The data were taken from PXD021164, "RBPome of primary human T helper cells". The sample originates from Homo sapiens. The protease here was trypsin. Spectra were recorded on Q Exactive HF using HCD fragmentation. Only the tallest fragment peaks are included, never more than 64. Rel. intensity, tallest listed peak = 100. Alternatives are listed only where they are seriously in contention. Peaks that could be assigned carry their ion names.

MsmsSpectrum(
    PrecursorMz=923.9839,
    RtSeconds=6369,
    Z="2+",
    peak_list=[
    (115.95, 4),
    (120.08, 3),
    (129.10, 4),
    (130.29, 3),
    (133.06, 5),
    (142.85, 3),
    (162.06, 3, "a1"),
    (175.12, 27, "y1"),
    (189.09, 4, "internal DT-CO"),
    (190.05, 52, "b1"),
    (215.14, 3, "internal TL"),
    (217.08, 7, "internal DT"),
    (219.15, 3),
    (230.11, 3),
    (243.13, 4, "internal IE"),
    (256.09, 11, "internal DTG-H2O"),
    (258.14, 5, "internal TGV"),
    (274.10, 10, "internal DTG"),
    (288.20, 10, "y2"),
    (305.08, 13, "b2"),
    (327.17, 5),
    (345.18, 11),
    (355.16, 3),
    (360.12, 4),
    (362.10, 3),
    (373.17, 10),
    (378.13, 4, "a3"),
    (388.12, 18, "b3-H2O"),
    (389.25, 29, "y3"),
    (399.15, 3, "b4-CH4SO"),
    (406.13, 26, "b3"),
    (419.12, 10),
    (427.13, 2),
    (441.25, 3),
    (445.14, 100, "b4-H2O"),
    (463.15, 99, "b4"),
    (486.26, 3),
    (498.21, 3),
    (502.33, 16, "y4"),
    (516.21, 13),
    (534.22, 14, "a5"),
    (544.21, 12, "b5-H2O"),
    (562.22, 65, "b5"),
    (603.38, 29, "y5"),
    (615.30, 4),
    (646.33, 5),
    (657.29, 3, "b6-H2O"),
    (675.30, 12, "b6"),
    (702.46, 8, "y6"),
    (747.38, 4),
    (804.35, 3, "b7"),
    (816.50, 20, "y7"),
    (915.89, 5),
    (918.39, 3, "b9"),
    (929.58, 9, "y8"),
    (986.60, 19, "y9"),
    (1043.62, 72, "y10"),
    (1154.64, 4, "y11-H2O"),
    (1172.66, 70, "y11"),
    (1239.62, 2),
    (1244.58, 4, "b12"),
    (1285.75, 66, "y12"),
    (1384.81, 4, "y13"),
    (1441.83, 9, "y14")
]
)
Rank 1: [Acetyl]-M[Oxidation]DTGVIEGGLNVTLTIR (firm, 99%)
Calculated mass: 1845.9506 Da; Precursor error: +1.4 ppm; Bonds covered: 16 of 16; Source protein: Poly(rC)-binding protein 2 (PCBP2, Q15366); Position in protein: 1-17; Measured neutral mass: 1845.953 Da